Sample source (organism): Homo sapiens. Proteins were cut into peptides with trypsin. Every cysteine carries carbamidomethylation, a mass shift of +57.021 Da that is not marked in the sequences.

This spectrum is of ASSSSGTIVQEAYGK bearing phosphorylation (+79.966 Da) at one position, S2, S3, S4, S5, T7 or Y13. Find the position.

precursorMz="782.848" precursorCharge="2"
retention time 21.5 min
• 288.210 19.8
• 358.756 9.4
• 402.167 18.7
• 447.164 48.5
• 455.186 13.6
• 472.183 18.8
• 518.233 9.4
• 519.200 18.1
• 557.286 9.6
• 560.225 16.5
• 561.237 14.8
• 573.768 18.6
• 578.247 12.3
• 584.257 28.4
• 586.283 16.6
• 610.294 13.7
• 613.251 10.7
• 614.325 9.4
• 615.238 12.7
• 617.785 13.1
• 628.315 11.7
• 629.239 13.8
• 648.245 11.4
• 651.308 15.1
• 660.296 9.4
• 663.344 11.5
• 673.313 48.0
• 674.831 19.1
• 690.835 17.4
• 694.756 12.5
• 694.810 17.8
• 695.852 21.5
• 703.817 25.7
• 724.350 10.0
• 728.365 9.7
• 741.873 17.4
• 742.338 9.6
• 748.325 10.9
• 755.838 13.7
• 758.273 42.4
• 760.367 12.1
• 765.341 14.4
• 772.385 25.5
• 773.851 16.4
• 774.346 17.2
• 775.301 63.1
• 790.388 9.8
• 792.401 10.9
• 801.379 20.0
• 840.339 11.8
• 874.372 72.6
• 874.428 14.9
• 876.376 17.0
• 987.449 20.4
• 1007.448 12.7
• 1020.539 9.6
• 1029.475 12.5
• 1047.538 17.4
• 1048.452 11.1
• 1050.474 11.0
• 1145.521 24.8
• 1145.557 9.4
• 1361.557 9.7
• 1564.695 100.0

Y13 fits y(3) at 447.164, y(6) at 775.301 and y(7) at 874.372; the alternative, T7, fails to. A modification at Y13 accounts for y(3) at 447.164, y(6) at 775.301 and y(7) at 874.372, whereas one at S5 does not. The assignment to Y13 agrees with y(3) at 447.164, y(6) at 775.301 and y(7) at 874.372, while the assignment to S4 does not. The modified site is Y13, giving ASSSSGTIVQEAY(ph)GK.

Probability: 99%
Peak annotations:
- b(5)-H2O, 402.167
- y(3), 447.164
- b(7)-H2O, 560.225
- b(7), 578.247
- y(5)-H2O, 629.239
- y(12)^2, 660.296
- b(8)-H2O, 673.313
- y(13)-H2O^2, 694.810
- y(13)^2, 703.817
- y(6)-NH3, 758.273
- b(9)-H2O, 772.385
- p-H2O^2, 773.851
- p-NH3^2, 774.346
- y(6), 775.301
- b(9), 790.388
- y(7), 874.372
- y(8), 987.449
- b(11)-H2O, 1029.475
- y(10), 1145.521
- b(13), 1361.557
- p, 1564.695